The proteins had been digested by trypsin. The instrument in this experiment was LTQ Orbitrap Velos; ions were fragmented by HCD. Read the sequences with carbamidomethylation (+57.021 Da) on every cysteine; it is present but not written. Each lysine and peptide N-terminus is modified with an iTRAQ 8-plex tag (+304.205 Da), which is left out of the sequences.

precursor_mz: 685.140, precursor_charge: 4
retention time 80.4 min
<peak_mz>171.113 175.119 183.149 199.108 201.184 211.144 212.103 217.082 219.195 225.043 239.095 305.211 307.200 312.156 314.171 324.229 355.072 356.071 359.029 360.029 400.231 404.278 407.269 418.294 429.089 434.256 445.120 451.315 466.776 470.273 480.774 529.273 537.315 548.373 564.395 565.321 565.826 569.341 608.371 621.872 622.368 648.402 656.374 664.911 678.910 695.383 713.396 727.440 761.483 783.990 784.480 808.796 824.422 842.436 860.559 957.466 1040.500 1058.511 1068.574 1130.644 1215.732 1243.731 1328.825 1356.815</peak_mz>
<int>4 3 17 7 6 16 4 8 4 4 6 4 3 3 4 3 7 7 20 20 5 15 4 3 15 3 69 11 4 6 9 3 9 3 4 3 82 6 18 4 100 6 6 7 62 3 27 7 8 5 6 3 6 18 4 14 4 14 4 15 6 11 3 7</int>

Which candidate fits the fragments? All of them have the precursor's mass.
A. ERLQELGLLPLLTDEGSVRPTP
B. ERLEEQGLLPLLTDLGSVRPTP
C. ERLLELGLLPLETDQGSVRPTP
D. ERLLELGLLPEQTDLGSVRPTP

Option A.

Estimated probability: 99%
Explained peaks: LG internal 171.113; LP-CO internal 183.149; y2-H2O 199.108; LP internal 211.144; TD internal 217.082; cleaved tag 305.211; y3 314.171; LLP internal 324.229; GSVR internal 400.231; b1 434.256; y4 470.273; b5 2+ 480.774; b6 2+ 537.315; b7 2+ 565.826; y5 569.341; b8 2+ 622.368; y6 656.374; b9 2+ 678.910; y7-H2O 695.383; y7 713.396; b10 2+ 727.440; b19 3+ 808.796; y8-H2O 824.422; y8 842.436; y9 957.466; y10-H2O 1040.500; y10 1058.511; b7 1130.644; a8 1215.732; b8 1243.731; a9 1328.825; b9 1356.815